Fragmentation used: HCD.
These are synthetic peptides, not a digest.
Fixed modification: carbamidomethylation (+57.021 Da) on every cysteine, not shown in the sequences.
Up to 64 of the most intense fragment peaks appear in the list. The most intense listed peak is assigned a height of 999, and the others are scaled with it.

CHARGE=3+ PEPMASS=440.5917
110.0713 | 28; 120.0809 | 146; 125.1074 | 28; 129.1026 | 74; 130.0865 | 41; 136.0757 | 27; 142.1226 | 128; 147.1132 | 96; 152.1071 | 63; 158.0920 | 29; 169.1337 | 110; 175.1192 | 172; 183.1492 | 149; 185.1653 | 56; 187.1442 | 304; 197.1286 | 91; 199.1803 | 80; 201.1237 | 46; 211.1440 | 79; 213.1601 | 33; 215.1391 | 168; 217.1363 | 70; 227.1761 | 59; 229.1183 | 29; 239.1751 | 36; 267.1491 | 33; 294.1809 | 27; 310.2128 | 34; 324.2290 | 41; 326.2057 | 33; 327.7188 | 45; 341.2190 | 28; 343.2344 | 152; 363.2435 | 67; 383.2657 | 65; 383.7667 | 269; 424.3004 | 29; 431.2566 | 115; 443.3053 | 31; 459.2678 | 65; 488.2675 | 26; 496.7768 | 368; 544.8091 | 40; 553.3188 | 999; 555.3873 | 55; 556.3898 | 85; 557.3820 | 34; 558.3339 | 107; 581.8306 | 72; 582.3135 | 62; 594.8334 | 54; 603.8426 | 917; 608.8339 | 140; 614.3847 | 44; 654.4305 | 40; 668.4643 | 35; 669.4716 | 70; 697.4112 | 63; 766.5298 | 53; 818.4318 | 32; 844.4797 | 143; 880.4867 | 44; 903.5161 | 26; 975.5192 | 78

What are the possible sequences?
* LTLMFRVGNLR: very strong

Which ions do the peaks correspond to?
120.0809: Imm-F
158.0920: y1-NH3
175.1192: y1
187.1442: a2
197.1286: b2-H2O
215.1391: b2
310.2128: b3-H2O
431.2566: b7(2+)
459.2678: b4
488.2675: y8-NH3(2+)
496.7768: y8(2+)
544.8091: y9-NH3(2+)
553.3188: y9(2+)
558.3339: y5
594.8334: y10-H2O(2+)
603.8426: y10(2+)
697.4112: y6-NH3
844.4797: b7-NH3
975.5192: y8-NH3

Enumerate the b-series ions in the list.
b2, b4 and b7.

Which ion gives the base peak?
What appears at m/z 553.3188 is y9(2+), namely the last 9 residues (LMFRVGNLR), charge 2+.

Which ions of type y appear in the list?
y1, y5, y8, y9 and y10.